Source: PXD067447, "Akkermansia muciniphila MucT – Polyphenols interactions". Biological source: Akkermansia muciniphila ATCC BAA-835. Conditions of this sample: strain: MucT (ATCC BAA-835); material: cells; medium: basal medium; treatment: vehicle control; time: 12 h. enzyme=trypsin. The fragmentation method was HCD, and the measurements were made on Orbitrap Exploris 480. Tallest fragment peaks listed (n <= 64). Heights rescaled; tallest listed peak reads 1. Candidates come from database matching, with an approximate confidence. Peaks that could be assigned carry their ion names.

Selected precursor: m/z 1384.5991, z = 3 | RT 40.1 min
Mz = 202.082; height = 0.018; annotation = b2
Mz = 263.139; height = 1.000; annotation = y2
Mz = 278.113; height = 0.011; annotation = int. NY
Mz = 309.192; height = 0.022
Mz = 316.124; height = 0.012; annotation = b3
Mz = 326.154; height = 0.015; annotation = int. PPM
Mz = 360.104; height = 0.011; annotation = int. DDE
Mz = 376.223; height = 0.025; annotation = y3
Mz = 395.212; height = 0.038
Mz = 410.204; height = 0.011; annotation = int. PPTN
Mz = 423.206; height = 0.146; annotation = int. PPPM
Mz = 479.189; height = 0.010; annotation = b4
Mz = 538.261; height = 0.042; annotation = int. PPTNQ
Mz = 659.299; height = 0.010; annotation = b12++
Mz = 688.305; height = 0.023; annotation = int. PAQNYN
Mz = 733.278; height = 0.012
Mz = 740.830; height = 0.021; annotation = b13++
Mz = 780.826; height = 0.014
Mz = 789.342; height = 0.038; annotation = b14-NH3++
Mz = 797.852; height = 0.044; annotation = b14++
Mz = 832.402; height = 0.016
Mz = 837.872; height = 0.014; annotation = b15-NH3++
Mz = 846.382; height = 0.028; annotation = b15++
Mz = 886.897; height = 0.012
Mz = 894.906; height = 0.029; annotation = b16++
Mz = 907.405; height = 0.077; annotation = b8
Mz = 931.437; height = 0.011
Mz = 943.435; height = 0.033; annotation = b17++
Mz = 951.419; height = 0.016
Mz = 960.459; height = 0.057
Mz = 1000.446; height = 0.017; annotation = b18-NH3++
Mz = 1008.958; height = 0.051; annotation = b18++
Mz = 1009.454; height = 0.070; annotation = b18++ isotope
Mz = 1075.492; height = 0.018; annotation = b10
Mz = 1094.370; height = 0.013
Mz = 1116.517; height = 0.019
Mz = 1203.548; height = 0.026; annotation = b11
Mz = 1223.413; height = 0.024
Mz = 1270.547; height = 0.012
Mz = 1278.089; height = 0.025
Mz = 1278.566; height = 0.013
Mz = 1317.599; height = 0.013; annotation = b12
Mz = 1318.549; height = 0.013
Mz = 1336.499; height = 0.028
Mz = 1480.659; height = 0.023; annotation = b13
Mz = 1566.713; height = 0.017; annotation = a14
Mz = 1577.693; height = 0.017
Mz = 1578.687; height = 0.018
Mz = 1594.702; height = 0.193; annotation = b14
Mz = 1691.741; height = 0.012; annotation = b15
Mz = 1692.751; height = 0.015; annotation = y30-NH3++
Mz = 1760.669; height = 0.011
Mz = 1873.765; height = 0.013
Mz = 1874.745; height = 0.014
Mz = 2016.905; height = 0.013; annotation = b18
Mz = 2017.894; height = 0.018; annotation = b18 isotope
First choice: SNNYGQSRPAQNYNPPPMPPTNQPSNDFGDMDDEIPF (prob. 0.90)
Elemental formula: C178H255N49O63S2 | Mass error: +1.4 ppm | Bond coverage: 15 of 36 | Protein: Single-stranded DNA-binding protein (Amuc_1863, B2UN66) | Position in protein: 130-166 | Neutral mass: 4150.775 Da | Order not shown by the fragments: S1-N2, G5-R8, P9-A10, P19-E34, P36-F37